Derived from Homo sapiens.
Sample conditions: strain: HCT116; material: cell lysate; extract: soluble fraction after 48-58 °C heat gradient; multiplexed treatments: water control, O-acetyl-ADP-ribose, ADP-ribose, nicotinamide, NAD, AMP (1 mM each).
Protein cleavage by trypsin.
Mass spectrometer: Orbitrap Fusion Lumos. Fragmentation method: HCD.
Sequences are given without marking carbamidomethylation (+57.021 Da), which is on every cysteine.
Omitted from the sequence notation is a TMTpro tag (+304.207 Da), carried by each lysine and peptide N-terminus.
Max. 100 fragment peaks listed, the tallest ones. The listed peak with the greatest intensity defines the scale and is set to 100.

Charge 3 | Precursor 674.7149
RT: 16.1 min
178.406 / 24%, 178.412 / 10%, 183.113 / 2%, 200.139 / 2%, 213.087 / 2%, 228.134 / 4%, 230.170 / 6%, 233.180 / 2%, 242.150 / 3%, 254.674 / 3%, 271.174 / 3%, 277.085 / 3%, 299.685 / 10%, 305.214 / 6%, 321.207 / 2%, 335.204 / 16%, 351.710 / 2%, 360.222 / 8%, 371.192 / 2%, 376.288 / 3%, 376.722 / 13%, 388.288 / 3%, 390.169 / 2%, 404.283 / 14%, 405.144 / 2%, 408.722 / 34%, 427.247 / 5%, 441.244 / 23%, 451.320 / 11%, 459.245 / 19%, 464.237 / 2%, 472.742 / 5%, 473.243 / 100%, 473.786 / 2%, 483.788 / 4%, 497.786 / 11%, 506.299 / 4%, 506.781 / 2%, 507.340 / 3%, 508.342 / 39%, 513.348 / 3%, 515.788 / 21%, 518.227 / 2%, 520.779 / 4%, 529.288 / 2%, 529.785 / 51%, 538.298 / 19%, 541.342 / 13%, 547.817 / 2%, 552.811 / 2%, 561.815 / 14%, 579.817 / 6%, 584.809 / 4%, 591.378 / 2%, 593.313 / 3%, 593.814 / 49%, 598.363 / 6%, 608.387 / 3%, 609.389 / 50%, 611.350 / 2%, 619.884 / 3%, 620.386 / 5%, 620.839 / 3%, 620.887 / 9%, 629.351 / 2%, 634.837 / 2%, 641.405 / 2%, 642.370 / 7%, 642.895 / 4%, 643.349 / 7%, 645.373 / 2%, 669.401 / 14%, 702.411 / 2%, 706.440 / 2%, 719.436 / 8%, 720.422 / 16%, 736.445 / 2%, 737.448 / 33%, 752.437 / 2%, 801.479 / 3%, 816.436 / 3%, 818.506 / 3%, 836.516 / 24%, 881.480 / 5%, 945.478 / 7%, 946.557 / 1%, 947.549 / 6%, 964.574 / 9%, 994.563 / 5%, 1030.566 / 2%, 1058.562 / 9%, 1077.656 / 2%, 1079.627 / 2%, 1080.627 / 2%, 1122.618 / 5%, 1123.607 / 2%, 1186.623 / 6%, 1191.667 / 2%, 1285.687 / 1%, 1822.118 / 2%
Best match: VHGAM(+15.99)ELQVQTGK (very high)
Mods: oxidation on M5
Monoisotopic mass: 2021.1225 Da
Share of listed intensity explained: 70%
Bonds covered: 12 of 12
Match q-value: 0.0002
Organism: Homo sapiens
Measured neutral mass: 2021.123 Da
Peak assignments: int(QV-CO) 200.139 | int(QV) 228.134 | int(LQ) 242.150 | y2²⁺ 254.674 | b2²⁺ 271.174 | int(M(+15.99)E) 277.085 | b3²⁺ 299.685 | intact tag 305.214 | b4²⁺ 335.204 | y4-H2O²⁺ 360.222 | int(ELQ) 371.192 | a1 376.288 | int(M(+15.99)EL) 390.169 | b1 404.283 | int(GAM(+15.99)E) 405.144 | b5²⁺ 408.722 | y1 451.320 | b6-H2O²⁺ 464.237 | b6²⁺ 473.243 | y6-H2O²⁺ 473.786 | y2 508.342 | a2 513.348 | int(M(+15.99)ELQ) 518.227 | b7-H2O²⁺ 520.779 | b7²⁺ 529.785 | b2 541.342 | b8-H2O²⁺ 584.809 | y3-H2O 591.378 | b8²⁺ 593.814 | b3 598.363 | y3 609.389 | b9-NH3²⁺ 634.837 | a4 641.405 | b9²⁺ 643.349 | b4 669.401 | y4-H2O 719.436 | y4-NH3 720.422 | y4 737.448 | b5-CH4SO 752.437 | b5 816.436 | y5-H2O 818.506 | y5 836.516 | b6-CH4SO 881.480 | b6 945.478 | y6-H2O 946.557 | y6-NH3 947.549 | y6 964.574 | b7-CH4SO 994.563 | a7 1030.566 | b7 1058.562 | y7 1077.656 | b8-CH4SO 1122.618 | b8 1186.623 | b9 1285.687